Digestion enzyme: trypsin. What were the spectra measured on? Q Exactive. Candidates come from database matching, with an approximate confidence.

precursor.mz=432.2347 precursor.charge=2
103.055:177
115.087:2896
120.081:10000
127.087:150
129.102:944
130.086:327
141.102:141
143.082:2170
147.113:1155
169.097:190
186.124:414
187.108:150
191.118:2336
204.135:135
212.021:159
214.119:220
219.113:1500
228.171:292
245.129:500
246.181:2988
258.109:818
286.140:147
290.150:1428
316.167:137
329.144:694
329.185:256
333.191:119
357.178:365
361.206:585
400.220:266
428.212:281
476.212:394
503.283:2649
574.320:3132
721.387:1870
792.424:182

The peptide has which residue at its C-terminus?
Lysine (K)

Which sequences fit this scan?
AAFAAADVK, 99%

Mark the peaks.
- 147.11: y1
- 246.18: y2
- 361.21: y3
- 503.28: y5
- 574.32: y6
- 721.39: y7
- 792.42: y8
- 143.08: b2
- 290.15: b3
- 129.10: y1-H2O
- 130.09: y1-NH3
- 228.17: y2-H2O
- 115.09: a2
- 191.12: AF-CO internal
- 214.12: AAA internal
- 219.11: AF internal
- 258.11: AAD internal
- 286.14: ADV internal
- 329.14: AAAD internal
- 357.18: AADV internal
- 120.08: imm(F)

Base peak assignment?
The ion imm(F) accounts for m/z 120.081: the immonium ion of phenylalanine.

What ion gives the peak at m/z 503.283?
m/z 503.283 is due to y5, that is, the last 5 residues (AADVK), charge 1+.

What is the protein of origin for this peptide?
Uncharacterized oxidoreductase YoxD (yoxD, P14802), residues 57 to 65.

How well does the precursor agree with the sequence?
By calculation the m/z is 432.2347, which means an error of 0.0 ppm.